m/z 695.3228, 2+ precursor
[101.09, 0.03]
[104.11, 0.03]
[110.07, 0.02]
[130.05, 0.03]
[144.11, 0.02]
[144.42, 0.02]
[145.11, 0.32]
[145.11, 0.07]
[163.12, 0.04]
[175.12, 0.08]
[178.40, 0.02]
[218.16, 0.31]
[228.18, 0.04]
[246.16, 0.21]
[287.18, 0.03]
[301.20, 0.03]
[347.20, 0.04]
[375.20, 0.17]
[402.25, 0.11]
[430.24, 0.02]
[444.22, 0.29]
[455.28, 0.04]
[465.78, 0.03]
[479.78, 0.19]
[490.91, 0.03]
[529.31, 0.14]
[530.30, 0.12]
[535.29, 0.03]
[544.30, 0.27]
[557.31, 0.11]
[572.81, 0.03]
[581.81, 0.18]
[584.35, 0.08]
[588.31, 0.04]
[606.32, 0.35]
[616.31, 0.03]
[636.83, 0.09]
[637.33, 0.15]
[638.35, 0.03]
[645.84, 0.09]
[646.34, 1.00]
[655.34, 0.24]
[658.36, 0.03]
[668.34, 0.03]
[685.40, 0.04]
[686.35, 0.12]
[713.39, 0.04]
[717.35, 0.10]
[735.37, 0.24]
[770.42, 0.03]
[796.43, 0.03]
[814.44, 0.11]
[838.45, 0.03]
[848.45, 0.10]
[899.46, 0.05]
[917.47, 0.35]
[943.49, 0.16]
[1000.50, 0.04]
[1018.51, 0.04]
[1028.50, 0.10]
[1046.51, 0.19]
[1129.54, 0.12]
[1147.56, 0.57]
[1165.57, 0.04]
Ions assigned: [(606.32, "y4"), (735.37, "y5 +E"), (848.45, "y6 +I"), (246.16, "b1 +[iTRAQ4plex]-T"), (375.20, "b2 +E"), (130.05, "y1-H2O"), (588.31, "y4-H2O"), (717.35, "y5-H2O"), (917.47, "y7-H3PO4"), (1046.51, "y8-H3PO4"), (444.22, "b3-H3PO4"), (557.31, "b4-H3PO4"), (686.35, "b5-H3PO4"), (479.78, "b6-H3PO4++"), (544.30, "b7-H3PO4++"), (572.81, "b8-H3PO4++"), (218.16, "a1"), (347.20, "a2"), (646.34, "precursor-H3PO4++"), (402.25, "internal EK[iTRAQ4plex]"), (145.11, "tag ion")]
Proposed sequence: [iTRAQ4plex]-TES[Phospho]IEK[iTRAQ4plex]EGE
Match confidence: 0.99
PTMs: an iTRAQ 4-plex tag on the N-terminus, phosphorylation on S3 and an iTRAQ 4-plex tag on K6 | Theoretical neutral mass: 1388.6316 Da | Intensity explained: 59% | Cleavages seen: 5 of 8 | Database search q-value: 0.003 | Protein's organism: Mus musculus | Observed mass: 1388.631 Da | Residues the ladder does not order: K6-E9

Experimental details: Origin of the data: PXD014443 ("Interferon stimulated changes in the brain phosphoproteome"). Taxonomy: Mus musculus. The sample: material: primary astrocytes; extract: singly phosphorylated peptides; fraction: 2. Peptides were produced with trypsin as the protease. The spectra were recorded on Q Exactive.